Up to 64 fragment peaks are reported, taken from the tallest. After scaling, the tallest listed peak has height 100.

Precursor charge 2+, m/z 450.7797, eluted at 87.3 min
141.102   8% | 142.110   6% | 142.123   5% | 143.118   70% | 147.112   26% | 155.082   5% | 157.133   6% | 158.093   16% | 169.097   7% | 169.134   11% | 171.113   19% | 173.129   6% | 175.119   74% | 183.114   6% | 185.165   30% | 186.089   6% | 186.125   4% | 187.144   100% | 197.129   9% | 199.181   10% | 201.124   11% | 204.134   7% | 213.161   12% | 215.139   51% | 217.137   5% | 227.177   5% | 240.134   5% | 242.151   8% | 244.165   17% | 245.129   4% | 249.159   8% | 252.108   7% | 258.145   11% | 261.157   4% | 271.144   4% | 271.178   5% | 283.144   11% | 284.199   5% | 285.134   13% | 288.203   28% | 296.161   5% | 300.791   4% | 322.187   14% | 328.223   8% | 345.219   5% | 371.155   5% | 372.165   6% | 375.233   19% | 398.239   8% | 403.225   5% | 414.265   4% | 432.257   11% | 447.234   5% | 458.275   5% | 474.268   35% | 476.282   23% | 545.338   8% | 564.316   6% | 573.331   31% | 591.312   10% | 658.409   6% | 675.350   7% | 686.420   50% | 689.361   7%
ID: TLLVAIDR, secure
Modifications: none
Elemental formula: C40H73N11O12
Calculated monoisotopic mass: 899.5440 Da
Mass error: +0.9 ppm
Bonds covered: 5 of 7
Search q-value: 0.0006
Protein: SID1 transmembrane family member 2 (Sidt2, D3ZEH5)
Species: Rattus norvegicus
Neutral mass: 899.545 Da
Stretches of unproven order: T1-L2, I6-D7
Assignments: {"y1": 175.119, "y3": 403.225, "y4": 474.268, "y5": 573.331, "y6": 686.420, "b2": 215.139, "b3": 328.223, "y1-NH3": 158.093, "b2-H2O": 197.129, "a2": 187.144, "int VA-CO": 143.118, "int VA": 171.113, "int LV-CO": 185.165, "int LL-CO": 199.181, "int LV": 213.161, "int LL": 227.177, "int LVA": 284.199}

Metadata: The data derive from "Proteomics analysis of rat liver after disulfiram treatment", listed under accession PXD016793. The sample originates from Rattus norvegicus. Sample details: strain: Sprague-Dawley; material: liver; treatment: disulfiram; dose: 100 mg/kg body weight; medium: standard diet; time: 12 weeks. Proteins were proteolysed with trypsin. Setup: Q Exactive, HCD.